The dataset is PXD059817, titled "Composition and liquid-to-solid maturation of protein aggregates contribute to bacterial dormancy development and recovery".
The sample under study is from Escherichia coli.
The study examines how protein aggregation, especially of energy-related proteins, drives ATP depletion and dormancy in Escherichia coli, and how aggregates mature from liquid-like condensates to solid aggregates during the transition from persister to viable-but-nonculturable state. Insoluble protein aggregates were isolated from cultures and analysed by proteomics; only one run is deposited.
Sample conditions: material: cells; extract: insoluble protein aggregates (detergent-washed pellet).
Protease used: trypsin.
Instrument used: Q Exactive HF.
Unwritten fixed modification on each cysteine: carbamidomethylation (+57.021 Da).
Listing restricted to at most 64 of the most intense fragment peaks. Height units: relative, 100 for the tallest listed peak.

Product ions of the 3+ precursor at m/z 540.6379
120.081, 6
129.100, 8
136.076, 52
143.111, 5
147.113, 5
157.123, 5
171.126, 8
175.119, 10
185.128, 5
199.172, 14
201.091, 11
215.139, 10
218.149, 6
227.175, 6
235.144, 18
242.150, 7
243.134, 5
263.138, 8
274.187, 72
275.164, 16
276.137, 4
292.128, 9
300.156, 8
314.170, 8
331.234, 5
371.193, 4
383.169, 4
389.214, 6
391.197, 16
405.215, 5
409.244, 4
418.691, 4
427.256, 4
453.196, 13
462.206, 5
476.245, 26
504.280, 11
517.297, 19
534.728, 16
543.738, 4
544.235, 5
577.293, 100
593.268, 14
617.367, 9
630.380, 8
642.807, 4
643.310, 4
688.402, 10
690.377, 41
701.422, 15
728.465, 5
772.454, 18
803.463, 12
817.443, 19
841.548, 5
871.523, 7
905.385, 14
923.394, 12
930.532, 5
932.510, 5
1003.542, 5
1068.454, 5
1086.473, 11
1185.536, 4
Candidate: VYQLLAELITSDVR
Estimated probability: 0.99
Calculated monoisotopic mass: 1618.8930 Da; Precursor mass error: -0.7 ppm; Explained intensity: 61%; Bonds covered: 12 of 13; Source protein: Glycerol-3-phosphate acyltransferase (plsB, P58130); Protein's organism: Escherichia coli; Neutral mass: 1618.892 Da; Residues the ladder does not order: V1-Y2
Peak labels: 175.119 is y1, 274.187 is y2, 389.214 is y3, 476.245 is y4, 577.293 is y5, 690.377 is y6, 803.463 is y7, 932.510 is y8, 1003.542 is y9, 263.138 is b2, 391.197 is b3, 504.280 is b4, 617.367 is b5, 688.402 is b6, 817.443 is b7, 930.532 is b8, 235.144 is a2, 185.128 is int. LA, 215.139 is int. IT, 227.175 is int. LL, 242.150 is int. QL, 243.134 is int. EL, 292.128 is int. YQ, 314.170 is int. LAE, 405.215 is int. YQL, 427.256 is int. LLAE, 136.076 is Y immonium